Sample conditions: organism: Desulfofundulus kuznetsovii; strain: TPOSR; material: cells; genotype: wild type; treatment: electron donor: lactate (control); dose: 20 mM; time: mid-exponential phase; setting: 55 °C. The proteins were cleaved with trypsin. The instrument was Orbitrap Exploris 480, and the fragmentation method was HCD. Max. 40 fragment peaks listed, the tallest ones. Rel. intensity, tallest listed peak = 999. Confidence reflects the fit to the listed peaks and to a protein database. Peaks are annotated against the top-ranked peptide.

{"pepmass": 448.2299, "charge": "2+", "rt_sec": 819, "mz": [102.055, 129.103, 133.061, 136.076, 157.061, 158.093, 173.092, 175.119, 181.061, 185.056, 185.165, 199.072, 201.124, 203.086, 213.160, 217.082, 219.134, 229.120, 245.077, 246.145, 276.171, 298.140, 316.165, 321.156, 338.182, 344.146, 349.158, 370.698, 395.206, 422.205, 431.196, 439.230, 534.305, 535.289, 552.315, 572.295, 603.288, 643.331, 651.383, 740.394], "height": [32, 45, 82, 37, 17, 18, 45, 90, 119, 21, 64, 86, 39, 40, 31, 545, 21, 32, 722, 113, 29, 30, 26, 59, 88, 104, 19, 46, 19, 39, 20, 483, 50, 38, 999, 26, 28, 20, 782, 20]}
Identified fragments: immonium E (102.055), immonium Y (136.076), y1-NH3 (158.093), y1 (175.119), internal VL-CO (185.165), internal EV-CO (201.124), internal VL (213.160), a2 (217.082), internal EV (229.120), b2 (245.077), y2-NH3 (321.156), y2 (338.182), b3 (344.146), y3-NH3 (422.205), y3 (439.230), y4-H2O (534.305), y4-NH3 (535.289), y4 (552.315), y5 (651.383)
Rank 1: DEVLTYR
Confidence: confident, 99%
Modifications: none | Formula: C39H62N10O14 | Explained intensity: 83% | Cleavages seen: 5 of 6 | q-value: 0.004 | Residues whose order the peaks leave open: D1-E2